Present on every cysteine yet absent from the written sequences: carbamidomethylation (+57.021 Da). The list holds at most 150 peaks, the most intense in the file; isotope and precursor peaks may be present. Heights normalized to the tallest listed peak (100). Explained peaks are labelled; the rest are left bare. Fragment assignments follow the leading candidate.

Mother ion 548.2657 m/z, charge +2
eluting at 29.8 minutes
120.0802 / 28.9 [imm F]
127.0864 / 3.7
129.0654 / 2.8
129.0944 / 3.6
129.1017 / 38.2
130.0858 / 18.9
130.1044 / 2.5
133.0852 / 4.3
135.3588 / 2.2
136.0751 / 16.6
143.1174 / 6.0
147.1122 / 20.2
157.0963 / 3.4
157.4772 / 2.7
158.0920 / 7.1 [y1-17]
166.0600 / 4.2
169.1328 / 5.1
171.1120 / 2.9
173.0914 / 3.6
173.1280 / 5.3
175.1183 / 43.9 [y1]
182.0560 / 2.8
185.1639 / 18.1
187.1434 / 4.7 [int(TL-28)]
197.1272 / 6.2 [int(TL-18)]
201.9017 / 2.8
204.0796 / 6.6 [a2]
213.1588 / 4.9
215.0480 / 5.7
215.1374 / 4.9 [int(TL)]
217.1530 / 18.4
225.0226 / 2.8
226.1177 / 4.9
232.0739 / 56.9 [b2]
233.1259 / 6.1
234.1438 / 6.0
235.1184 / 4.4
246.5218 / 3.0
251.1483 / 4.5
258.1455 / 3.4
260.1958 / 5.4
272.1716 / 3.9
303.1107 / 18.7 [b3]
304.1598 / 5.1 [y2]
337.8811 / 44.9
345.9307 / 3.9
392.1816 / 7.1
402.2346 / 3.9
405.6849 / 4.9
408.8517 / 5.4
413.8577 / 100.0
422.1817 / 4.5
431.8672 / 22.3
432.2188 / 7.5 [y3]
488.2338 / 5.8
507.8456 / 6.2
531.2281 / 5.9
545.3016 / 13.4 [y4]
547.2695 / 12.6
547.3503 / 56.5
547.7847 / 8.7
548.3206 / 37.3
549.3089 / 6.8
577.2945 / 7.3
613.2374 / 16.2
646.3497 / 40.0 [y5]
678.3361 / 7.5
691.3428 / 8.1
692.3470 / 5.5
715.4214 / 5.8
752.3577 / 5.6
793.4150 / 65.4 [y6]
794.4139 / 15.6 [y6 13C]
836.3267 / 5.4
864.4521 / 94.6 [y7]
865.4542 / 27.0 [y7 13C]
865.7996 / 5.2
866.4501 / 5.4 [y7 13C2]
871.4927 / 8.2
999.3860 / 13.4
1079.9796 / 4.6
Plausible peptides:
  (carb)-GMAFTLQER (very high, 99%)
Modifications: carbamylation on the N-terminus
Monoisotopic mass: 1094.5179 Da
Share of listed intensity explained: 40%
From protein: NAD-dependent malic enzyme, mitochondrial (ME2, P23368)
Protein positions: 37-45
Taxon: Homo sapiens
Measured neutral mass: 1094.517 Da

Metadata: Origin (species): Homo sapiens. Sample details: run type: fraction series; strain: HEK293; material: cells; dose: 1 mg peptide; fraction: 04. Protein digestion was performed with trypsin. Fragment ions were generated by HCD.